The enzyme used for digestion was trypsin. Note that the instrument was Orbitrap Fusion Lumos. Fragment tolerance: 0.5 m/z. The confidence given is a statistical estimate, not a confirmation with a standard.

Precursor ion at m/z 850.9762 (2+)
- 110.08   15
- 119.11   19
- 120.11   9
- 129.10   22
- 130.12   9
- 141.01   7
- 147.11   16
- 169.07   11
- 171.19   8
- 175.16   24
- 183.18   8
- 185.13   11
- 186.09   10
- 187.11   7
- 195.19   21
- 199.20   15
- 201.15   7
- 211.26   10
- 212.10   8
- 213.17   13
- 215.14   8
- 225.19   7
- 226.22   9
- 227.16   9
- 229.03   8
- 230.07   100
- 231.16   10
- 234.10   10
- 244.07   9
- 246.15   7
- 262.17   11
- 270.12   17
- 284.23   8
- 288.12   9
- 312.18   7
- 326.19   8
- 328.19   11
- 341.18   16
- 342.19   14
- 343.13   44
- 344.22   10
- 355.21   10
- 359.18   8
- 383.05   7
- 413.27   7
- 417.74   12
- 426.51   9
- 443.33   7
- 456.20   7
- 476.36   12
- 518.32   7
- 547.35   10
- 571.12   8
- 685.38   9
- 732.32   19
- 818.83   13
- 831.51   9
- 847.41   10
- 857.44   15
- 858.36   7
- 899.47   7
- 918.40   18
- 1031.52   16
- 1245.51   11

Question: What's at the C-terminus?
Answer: Residue: lysine (K).

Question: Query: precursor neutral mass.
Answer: Taking the proton mass 1.00728 off the m/z and then multiplying by 2 gives 1699.938 Da.

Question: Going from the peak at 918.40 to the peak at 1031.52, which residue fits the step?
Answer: Gap of 113.12 observed, consistent with residue mass 113.08 for leucine or isoleucine (L/I).

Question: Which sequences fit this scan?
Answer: TQLIDVIADK[Carbamidomethyl]AELSK
Reliability: probable

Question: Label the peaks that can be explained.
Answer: {"y1-H2O": 129.10, "y1": 147.11, "b2-NH3": 213.17, "b2": 230.07, "y2": 234.10, "b3-NH3": 326.19, "b3": 343.13, "b4": 456.20, "y4": 476.36, "y5": 547.35, "b5": 571.12, "y6": 732.32, "y7": 847.41, "y8": 918.40, "y9": 1031.52, "y11": 1245.51}

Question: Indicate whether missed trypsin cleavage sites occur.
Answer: None present.

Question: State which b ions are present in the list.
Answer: b2, b3, b4 and b5.

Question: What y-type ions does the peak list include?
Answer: y1, y2, y4, y5, y6, y7, y8, y9 and y11.